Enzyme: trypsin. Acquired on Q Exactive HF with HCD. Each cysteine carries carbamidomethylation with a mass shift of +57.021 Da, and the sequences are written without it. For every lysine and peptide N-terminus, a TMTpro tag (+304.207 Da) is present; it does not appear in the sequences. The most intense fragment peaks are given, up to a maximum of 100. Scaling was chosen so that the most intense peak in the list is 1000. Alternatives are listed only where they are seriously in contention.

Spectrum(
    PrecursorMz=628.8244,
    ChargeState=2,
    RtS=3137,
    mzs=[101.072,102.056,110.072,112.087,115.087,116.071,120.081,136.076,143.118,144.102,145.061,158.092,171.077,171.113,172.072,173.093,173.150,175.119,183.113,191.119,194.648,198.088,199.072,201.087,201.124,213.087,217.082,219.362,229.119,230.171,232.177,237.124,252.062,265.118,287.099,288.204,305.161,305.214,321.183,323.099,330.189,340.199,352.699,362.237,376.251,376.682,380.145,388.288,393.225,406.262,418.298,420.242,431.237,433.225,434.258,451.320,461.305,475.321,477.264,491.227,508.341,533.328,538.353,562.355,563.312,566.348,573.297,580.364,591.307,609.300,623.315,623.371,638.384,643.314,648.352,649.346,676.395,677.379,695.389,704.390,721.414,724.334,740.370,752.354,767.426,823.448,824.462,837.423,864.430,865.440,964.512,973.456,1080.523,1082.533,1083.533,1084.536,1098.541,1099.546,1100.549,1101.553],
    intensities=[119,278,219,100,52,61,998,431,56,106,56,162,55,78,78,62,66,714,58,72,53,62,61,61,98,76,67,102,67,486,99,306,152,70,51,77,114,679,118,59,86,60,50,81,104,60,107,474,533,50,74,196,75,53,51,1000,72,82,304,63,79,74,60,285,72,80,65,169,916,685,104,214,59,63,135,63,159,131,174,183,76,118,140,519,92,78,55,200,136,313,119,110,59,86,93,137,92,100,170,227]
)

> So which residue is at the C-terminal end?
That is arginine (R).

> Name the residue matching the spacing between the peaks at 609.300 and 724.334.
The distance between the peaks is 115.034, which fits the residue mass of asparagine (N) with deamidation, 115.027.

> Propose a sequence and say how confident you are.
{"DLN(+0.98)TDAFR": "98%"}

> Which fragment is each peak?
112.087 = Imm-R-NH3, 120.081 = Imm-F, 158.092 = y1-NH3, 175.119 = y1, 305.161 = y2-NH3, 305.214 = tag ion, 393.225 = y3, 420.242 = b1, 491.227 = y4-NH3, 533.328 = b2, 609.300 = y5, 648.352 = b3, 724.334 = y6, 864.430 = b5, 1082.533 = b7, 1083.533 = b7 M+1

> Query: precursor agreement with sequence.
The error is -2.1 ppm relative to the theoretical m/z of 628.8257.

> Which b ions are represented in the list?
b1, b2, b3, b5 and b7.

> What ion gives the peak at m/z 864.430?
m/z 864.430, ion b5, the first 5 residues (DLNTD), charge 1+.